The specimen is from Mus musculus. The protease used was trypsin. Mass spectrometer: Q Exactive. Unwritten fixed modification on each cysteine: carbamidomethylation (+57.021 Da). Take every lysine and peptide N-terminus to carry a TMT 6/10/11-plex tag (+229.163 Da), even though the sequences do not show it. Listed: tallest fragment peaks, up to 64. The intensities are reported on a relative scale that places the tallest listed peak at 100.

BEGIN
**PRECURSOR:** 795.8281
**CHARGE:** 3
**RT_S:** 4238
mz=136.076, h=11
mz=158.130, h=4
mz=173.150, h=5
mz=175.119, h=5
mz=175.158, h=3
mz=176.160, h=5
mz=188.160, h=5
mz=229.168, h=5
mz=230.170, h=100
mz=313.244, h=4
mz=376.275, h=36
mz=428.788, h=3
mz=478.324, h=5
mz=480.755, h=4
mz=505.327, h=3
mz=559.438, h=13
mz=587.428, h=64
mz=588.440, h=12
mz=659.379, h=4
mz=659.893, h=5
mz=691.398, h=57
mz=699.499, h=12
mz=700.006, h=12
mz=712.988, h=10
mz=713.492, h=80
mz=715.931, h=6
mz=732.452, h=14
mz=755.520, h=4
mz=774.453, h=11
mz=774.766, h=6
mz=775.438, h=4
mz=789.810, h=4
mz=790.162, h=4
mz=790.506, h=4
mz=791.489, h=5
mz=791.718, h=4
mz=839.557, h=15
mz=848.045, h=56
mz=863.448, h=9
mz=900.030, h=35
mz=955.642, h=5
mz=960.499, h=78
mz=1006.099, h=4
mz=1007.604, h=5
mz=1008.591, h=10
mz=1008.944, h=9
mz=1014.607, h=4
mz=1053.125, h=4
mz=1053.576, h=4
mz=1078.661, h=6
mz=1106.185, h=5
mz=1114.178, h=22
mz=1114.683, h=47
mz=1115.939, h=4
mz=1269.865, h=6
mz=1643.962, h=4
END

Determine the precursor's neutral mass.
The neutral mass is 2384.462 Da, from (m/z − 1.00728) × 3.

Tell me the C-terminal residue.
K, that is, lysine.

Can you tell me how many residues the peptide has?
The peptide has 13 residues.

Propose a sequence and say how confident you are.
* KPATVLKPGDWEK | 0.99

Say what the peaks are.
* 230.17 = intact tag
* 376.28 = y1
* 428.79 = b4(2+)
* 478.32 = b5(2+)
* 480.76 = y6(2+)
* 505.33 = y2
* 559.44 = a1
* 587.43 = b1
* 659.38 = y7(2+)
* 691.40 = y3
* 713.49 = b7(2+)
* 715.93 = y8(2+)
* 755.52 = b3
* 790.16 = p-NH3(3+)
* 839.56 = internal PATVLK
* 848.05 = b10(2+)
* 863.45 = y5
* 900.03 = y12(2+)
* 955.64 = b5
* 960.50 = y6

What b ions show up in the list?
b1, b3, b4, b5, b7 and b10.